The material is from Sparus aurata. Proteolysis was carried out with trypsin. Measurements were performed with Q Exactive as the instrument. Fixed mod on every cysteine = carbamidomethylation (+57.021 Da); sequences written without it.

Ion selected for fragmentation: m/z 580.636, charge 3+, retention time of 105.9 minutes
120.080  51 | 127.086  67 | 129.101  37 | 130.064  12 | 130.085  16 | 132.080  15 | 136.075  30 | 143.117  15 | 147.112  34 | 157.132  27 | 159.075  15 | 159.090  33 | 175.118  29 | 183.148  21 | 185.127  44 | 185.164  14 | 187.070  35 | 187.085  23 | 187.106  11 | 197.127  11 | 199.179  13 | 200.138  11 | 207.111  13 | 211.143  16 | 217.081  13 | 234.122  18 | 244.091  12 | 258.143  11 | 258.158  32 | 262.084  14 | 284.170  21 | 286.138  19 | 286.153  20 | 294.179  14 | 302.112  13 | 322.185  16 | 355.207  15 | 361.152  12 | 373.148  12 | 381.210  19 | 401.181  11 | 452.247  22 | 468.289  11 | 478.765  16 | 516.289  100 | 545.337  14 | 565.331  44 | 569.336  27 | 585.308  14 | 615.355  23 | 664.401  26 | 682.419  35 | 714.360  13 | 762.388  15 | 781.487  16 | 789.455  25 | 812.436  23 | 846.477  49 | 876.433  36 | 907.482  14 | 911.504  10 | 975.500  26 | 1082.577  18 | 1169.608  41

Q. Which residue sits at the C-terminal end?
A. K, lysine.

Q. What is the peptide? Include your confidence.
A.
#1 VWDAVSGDEVLTLAHK | 99%

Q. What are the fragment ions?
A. {"y1-18": 129.101, "y1-17": 130.085, "y1": 147.112, "imm. W": 159.090, "AVS internal": 258.143, "a2": 258.158, "y2": 284.170, "DAV internal": 286.138, "b2": 286.153, "LAH internal": 322.185, "y3": 355.207, "WDA internal": 373.148, "b3": 401.181, "y4": 468.289, "y5": 569.336, "y11^2": 585.308, "y6": 682.419, "y7": 781.487, "y10": 1082.577, "y11": 1169.608}

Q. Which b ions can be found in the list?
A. b2 and b3.